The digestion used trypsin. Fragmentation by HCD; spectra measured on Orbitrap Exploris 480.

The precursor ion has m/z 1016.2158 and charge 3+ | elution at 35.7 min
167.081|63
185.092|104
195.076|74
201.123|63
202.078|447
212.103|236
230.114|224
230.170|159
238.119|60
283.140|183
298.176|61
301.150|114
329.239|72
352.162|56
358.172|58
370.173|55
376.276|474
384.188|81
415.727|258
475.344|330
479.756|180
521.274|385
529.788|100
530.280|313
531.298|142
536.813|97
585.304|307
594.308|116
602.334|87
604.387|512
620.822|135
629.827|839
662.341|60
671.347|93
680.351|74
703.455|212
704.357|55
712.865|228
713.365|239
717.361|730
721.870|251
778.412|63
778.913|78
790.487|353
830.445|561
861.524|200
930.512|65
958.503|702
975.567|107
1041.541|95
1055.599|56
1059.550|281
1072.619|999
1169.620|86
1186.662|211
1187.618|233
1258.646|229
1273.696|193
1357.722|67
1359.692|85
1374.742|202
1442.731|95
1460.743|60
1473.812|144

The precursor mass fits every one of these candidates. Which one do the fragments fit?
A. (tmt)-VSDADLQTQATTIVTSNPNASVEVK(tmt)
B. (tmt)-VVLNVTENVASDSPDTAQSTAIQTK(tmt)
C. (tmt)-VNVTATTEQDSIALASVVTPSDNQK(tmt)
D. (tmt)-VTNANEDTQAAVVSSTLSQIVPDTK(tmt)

The answer is A.

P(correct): 0.99
Assigned peaks: 201.123 VT internal, 212.103 NP internal, 230.114 QT internal, 230.170 cleaved tag, 283.140 PNA internal, 301.150 TQA internal, 329.239 b1, 358.172 QTQ internal, 370.173 PNAS internal, 376.276 y1, 475.344 y2, 531.298 b3, 536.813 y8(2+), 602.334 b4, 604.387 y3, 703.455 y4, 717.361 b5, 790.487 y5, 830.445 b6, 861.524 y6, 930.512 y16(2+), 958.503 b7, 975.567 y7, 1041.541 b8-H2O, 1055.599 y8-NH3, 1059.550 b8, 1072.619 y8, 1186.662 y9, 1187.618 b9, 1258.646 b10, 1273.696 y10, 1357.722 y11-NH3, 1359.692 b11, 1374.742 y11, 1442.731 b12-H2O, 1460.743 b12, 1473.812 y12